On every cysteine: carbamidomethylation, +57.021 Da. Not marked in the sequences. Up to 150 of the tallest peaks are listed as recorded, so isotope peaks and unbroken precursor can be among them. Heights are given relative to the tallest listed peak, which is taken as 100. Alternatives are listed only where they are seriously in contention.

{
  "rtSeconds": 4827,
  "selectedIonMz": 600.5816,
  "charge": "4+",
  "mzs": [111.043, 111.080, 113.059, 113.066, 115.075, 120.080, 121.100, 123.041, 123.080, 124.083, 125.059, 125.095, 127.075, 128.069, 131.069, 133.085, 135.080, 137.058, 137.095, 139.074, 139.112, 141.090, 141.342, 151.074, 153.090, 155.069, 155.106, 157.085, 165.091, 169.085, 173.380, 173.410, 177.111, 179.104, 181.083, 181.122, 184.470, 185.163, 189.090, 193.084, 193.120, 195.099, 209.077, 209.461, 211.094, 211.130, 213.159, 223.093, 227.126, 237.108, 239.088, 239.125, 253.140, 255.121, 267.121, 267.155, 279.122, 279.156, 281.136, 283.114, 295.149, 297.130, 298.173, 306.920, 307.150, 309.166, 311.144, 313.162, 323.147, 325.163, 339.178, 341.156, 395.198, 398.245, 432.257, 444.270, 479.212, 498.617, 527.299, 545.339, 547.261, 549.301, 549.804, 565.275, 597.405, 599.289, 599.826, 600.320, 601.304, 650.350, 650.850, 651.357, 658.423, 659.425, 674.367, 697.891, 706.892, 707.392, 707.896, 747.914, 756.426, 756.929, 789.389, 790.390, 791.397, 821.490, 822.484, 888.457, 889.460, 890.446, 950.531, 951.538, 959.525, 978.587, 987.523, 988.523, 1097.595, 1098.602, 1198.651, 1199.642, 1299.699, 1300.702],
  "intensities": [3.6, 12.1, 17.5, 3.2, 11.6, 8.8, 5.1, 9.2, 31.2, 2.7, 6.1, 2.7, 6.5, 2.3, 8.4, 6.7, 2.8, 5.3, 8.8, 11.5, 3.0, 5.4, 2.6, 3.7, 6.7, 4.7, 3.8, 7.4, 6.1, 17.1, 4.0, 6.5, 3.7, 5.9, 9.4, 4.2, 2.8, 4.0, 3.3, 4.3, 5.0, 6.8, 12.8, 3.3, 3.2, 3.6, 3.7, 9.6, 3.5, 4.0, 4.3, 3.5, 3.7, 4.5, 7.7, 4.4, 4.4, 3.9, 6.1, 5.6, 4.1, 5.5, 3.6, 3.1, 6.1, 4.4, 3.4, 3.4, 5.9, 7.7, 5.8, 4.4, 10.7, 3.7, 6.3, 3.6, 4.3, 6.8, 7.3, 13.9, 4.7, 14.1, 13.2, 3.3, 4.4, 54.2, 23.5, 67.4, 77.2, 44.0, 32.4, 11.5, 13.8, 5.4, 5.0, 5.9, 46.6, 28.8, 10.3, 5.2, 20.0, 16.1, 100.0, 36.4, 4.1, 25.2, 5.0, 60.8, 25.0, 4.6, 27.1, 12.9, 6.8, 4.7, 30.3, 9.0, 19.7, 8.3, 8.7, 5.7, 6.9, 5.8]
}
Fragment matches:
m/z 432.26: y3
m/z 545.34: y4
m/z 658.42: y5
m/z 821.49: y6
m/z 950.53: y7
m/z 1097.60: y8
m/z 549.30: y8^2
m/z 1198.65: y9
m/z 1299.70: y10
m/z 650.35: y10^2
m/z 706.89: y11^2
m/z 756.43: y12^2
m/z 398.25: b4
m/z 527.30: b5
m/z 674.37: b6
m/z 789.39: b7
m/z 395.20: b7^2
m/z 888.46: b8
m/z 987.52: b9
m/z 697.89: y11-18^2
m/z 747.91: y12-17^2
m/z 959.53: a9
m/z 185.16: internal VL-28
m/z 213.16: internal VL
m/z 479.21: internal TTFE
m/z 120.08: imm F
m/z 549.80: y8^2 isotope
m/z 650.85: y10^2 isotope
m/z 651.36: y10^2 2nd isotope
m/z 659.43: y5 isotope
m/z 707.39: y11^2 isotope
m/z 707.90: y11^2 2nd isotope
m/z 756.93: y12^2 isotope
m/z 790.39: b7 isotope
m/z 791.40: b7 2nd isotope
m/z 889.46: b8 isotope
m/z 951.54: y7 isotope
m/z 988.52: b9 isotope
m/z 1098.60: y8 isotope
m/z 1300.70: y10 isotope
Candidate sequences:
* IRAGEFDVVLTTFEYIIKER (very strong, 99%)
Modified residues: none
Precursor error: +3.2 ppm
Share of listed intensity explained: 51%
Taxon: Saccharomyces cerevisiae
Measured neutral mass: 2398.297 Da
Order taken from the database: I1-G4, K18-R20

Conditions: The sample was obtained from Saccharomyces cerevisiae. Conditions of this sample: material: purified SWI/SNF complex bound to nucleosomes; treatment: BS3 crosslinking; dose: 115 uM BS3; time: 2 h crosslinking. Peptides were produced with trypsin as the protease. These are HCD spectra acquired on LTQ Orbitrap Elite.